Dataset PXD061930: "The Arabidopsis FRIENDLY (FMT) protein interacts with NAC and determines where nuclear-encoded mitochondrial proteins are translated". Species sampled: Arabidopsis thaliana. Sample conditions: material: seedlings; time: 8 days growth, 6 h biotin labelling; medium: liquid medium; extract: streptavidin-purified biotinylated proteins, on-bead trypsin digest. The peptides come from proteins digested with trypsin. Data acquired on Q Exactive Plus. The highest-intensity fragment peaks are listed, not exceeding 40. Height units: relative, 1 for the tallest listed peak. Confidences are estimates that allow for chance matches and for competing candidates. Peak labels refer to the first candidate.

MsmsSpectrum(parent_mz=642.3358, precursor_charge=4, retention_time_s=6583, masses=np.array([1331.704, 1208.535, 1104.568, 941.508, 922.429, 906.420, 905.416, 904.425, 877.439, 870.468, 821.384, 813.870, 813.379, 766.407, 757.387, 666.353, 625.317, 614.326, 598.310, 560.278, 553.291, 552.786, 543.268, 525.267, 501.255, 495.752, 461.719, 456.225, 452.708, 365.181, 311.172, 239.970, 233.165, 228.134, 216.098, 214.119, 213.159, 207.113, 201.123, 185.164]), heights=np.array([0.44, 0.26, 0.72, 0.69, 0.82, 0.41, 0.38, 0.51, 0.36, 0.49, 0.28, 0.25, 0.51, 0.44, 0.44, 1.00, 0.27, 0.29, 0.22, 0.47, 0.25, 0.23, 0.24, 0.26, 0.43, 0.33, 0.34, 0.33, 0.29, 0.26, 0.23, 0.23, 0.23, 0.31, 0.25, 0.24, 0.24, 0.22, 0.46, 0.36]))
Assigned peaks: 201.123 -> y4-NH3++ | 214.119 -> int VGG | 216.098 -> int TN | 228.134 -> int GGL | 452.708 -> b8-H2O++ | 461.719 -> b8++ | 552.786 -> y10++ | 553.291 -> y10++ isotope | 560.278 -> b5-H2O | 666.353 -> y13++ | 757.387 -> y7 | 766.407 -> y15++ | 821.384 -> b7 | 870.468 -> y8 | 904.425 -> b8-H2O | 905.416 -> b8-NH3 | 906.420 -> b8-NH3 isotope | 922.429 -> b8 | 941.508 -> y9 | 1104.568 -> y10 | 1331.704 -> y13
Putative peptide: KFSTNENTITVGGLYAIDHSTAVK
ID confidence: 0.90
Close rivals: n/a
Error: +2.6 ppm
Share of listed intensity explained: 63%
Precursor neutral mass: 2565.314 Da
Order not fixed by the main ion series: K1-N7, T10-V11, G12-L14, D18-K24